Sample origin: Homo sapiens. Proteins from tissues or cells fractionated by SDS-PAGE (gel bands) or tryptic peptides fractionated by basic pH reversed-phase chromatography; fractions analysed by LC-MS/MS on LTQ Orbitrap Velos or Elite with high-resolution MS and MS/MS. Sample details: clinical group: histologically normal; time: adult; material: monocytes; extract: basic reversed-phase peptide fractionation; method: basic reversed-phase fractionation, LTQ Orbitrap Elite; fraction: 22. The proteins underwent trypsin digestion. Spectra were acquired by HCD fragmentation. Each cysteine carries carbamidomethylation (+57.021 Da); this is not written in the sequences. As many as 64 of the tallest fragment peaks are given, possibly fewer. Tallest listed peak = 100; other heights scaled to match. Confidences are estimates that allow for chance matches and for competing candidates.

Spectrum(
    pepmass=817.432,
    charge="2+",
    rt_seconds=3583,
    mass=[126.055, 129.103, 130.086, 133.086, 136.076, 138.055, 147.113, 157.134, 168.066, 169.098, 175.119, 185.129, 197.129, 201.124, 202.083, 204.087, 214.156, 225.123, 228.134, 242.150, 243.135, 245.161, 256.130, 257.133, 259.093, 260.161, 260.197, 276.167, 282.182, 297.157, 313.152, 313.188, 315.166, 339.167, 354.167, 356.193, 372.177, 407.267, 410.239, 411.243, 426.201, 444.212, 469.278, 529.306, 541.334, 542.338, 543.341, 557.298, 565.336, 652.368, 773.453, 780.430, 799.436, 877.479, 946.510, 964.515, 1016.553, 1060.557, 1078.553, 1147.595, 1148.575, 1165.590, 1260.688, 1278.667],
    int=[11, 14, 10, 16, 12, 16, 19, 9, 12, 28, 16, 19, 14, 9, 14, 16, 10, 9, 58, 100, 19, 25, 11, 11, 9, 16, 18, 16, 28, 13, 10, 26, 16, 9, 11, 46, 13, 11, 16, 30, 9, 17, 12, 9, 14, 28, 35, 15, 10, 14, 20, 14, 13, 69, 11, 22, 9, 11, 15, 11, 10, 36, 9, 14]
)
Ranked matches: {"[+43.0058]-ALQLSNSPGASSAFLK": "almost certain"}
Modified residues: carbamylation on the N-terminus
Chemical formula: C71H116N20O24
Explained intensity: 36%
Protein: A-kinase anchor protein 13 (AKAP13, Q12802)
Observed mass: 1632.849 Da
Order taken from the database: A1-L2, G9-A10, S12-A13
Fragment ions: 129.103 y1-H2O; 130.086 y1-NH3; 147.113 y1; 228.134 b2; 260.197 y2; 297.157 internal-LSN-H2O; 313.152 internal-SPGA; 315.166 internal-LSN; 339.167 b3-NH3; 356.193 b3; 407.267 y3; 469.278 b4; 565.336 y5; 652.368 y6; 780.430 y8; 877.479 y9; 964.515 y10; 1078.553 y11; 1165.590 y12; 1278.667 y13